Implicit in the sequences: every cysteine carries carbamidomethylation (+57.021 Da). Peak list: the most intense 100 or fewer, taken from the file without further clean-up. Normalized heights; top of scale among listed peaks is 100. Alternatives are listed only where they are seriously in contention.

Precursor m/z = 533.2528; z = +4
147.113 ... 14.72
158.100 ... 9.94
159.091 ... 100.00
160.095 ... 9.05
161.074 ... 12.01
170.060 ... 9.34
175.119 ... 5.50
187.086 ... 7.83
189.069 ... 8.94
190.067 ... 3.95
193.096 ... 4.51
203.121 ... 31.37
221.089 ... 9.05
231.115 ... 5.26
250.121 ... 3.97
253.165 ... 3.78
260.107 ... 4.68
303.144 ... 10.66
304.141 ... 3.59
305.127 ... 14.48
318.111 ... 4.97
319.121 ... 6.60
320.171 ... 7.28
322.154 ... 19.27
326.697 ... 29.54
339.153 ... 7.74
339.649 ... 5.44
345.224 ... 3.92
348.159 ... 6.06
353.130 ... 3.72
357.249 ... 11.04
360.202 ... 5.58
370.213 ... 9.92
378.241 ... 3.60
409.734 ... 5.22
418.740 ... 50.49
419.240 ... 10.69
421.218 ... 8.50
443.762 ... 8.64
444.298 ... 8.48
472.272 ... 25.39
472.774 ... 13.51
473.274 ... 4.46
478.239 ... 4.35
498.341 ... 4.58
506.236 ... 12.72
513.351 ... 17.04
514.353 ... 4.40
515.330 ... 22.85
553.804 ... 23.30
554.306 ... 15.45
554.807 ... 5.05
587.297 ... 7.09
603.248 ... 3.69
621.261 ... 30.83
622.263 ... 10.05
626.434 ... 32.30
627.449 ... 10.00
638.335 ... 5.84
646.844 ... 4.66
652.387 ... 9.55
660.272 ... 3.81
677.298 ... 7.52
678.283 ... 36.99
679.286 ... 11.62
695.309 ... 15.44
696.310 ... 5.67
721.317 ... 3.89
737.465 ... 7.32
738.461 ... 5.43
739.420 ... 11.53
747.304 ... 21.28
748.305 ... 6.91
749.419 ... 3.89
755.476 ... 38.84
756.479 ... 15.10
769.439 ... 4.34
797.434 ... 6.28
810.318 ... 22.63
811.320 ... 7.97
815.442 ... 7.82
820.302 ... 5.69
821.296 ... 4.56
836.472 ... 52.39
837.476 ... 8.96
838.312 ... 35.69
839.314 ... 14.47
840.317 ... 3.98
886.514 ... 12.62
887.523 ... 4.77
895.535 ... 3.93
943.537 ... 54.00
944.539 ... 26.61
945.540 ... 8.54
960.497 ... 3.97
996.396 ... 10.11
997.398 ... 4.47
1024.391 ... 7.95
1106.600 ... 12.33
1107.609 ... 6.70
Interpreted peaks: [(147.113, "y1 +K"), (357.249, "y3 +PL"), (513.351, "y4 +R"), (626.434, "y5 +I"), (755.476, "y6 +E"), (378.241, "y6 2+"), (886.514, "y7 +M"), (443.762, "y7 2+"), (943.537, "y8 +G"), (472.272, "y8 2+"), (1106.600, "y9 +Y"), (553.804, "y9 2+"), (646.844, "y10 2+ +W"), (320.171, "b2 +YR"), (506.236, "b4 +GE"), (621.261, "b5 +D"), (678.283, "b6 +G"), (339.649, "b6 2+"), (838.312, "b7 +C"), (1024.391, "b8 +W"), (737.465, "y6-H2O"), (638.335, "y10-NH3 2+"), (303.144, "b2-NH3"), (603.248, "b5-H2O"), (660.272, "b6-H2O"), (820.302, "b7-H2O"), (478.239, "a4"), (810.318, "a7"), (996.396, "a8"), (161.074, "internal-GM-CO"), (189.069, "internal-GM"), (318.111, "internal-GME"), (159.091, "immonium W"), (160.095, "immonium W iso1"), (472.774, "y8 2+ iso1"), (473.274, "y8 2+ iso2"), (514.353, "y4 iso1"), (554.306, "y9 2+ iso1"), (554.807, "y9 2+ iso2"), (622.263, "b5 iso1"), (679.286, "b6 iso1"), (756.479, "y6 iso1"), (811.320, "a7 iso1"), (839.314, "b7 iso1"), (840.317, "b7 iso2"), (887.523, "y7 iso1"), (944.539, "y8 iso1"), (945.540, "y8 iso2"), (997.398, "a8 iso1"), (1107.609, "y9 iso1")]
Sequences that fit:
1. YRGEDGCWYGMEIRPLK: very strong, 99%
Mass error: -0.1 ppm
Share of listed intensity explained: 59%
Backbone bonds with an ion: 13 of 16
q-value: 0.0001
Measured neutral mass: 2128.982 Da

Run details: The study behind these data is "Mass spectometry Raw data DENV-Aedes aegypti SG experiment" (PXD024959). Species in the dataset: Aedes aegypti and Dengue virus. Proteolysis was carried out with trypsin.